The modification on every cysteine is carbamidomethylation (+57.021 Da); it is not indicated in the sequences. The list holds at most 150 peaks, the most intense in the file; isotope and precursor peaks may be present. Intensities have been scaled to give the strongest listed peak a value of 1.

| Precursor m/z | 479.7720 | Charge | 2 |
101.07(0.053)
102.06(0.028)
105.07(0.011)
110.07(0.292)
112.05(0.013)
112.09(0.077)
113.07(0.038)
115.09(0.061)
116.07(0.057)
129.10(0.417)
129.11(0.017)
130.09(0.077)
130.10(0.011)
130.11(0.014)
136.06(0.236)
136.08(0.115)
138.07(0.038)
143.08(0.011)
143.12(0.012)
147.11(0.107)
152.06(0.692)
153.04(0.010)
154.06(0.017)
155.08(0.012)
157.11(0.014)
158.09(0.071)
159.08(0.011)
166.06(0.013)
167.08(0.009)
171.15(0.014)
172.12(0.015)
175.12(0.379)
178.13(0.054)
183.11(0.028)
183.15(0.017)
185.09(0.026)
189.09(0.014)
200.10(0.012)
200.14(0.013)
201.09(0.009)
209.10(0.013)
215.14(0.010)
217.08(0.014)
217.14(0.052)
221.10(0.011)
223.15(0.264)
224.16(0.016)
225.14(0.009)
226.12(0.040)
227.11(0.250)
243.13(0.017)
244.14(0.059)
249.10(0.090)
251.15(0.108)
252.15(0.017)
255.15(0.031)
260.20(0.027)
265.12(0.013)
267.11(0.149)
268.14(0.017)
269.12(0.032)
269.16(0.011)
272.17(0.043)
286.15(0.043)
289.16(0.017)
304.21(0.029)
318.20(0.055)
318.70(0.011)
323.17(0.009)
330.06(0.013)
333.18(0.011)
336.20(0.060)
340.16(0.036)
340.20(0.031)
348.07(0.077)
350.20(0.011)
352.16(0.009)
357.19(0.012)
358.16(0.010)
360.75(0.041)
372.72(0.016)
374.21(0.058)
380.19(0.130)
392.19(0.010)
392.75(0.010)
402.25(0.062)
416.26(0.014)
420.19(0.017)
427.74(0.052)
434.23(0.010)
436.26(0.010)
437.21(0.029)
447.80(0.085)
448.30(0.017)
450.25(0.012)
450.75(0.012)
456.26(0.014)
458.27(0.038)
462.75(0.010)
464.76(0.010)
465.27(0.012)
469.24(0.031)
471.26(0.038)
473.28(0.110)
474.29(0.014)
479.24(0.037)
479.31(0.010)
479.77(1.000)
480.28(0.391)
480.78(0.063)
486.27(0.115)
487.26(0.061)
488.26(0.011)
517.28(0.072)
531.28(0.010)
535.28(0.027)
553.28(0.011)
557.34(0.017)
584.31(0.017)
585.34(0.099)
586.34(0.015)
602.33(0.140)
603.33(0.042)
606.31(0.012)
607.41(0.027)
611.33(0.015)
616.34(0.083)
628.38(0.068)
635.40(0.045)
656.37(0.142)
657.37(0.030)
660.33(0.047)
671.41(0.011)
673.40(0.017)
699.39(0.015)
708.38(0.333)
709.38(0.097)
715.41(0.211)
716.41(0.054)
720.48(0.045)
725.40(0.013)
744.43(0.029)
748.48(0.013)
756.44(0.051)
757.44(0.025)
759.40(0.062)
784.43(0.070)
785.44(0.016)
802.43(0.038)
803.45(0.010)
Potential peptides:
1. SRIEVAQR, 90%
PTMs: none
Chemical formula: C39H71N15O13
Calculated mass: 957.5356 Da
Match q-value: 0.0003
From protein: Oxysterol binding protein (NCU08578, Q7S021)
Location: 329-336
Protein's organism: Neurospora crassa
Marked peaks: 479.77: prec++, 480.28: prec++ 13C, 175.12: y1+, 227.11: b2-NH3+, 715.41: y6+, 656.37: b6+, 602.33: y5+, 486.27: b4+, 473.28: y4+, 585.34: b5+, 112.09: immonium R-NH3, 158.09: y1-NH3+, 784.43: b7+, 628.38: a6+, 480.78: prec++ 13C2, 244.14: b2+, 374.21: y3+, 716.41: y6+ 13C, 101.07: immonium Q, 427.74: y7-NH3++, 756.44: a7+, 286.15: y2-NH3+, 603.33: y5+ 13C, 471.26: prec-NH3++, 458.27: a4+, 340.20: b3-NH3+, 469.24: b4-NH3+, 657.37: b6+ 13C, 102.06: immonium E, 129.11: immonium R, 584.31: y5-H2O+, 557.34: a5+, 586.34: b5+ 13C, 456.26: y4-NH3+, 157.11: y1-H2O+, 474.29: y4+ 13C, 357.19: y3-NH3+, 436.26: y7++

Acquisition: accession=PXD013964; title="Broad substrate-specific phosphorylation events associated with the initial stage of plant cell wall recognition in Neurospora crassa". The material is from Neurospora crassa. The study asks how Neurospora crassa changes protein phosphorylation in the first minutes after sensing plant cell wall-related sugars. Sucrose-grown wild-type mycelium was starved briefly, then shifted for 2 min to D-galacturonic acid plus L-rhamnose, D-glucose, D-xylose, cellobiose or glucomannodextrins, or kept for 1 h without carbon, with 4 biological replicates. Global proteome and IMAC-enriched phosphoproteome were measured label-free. Conditions of this sample: strain: FGSC 2489; genotype: wild type; medium: Vogel's salts, pre-grown on 2% sucrose; treatment: glucomannodextrins; dose: 2 mM; time: 2 minute. enzyme=trypsin. Data acquired on Q Exactive.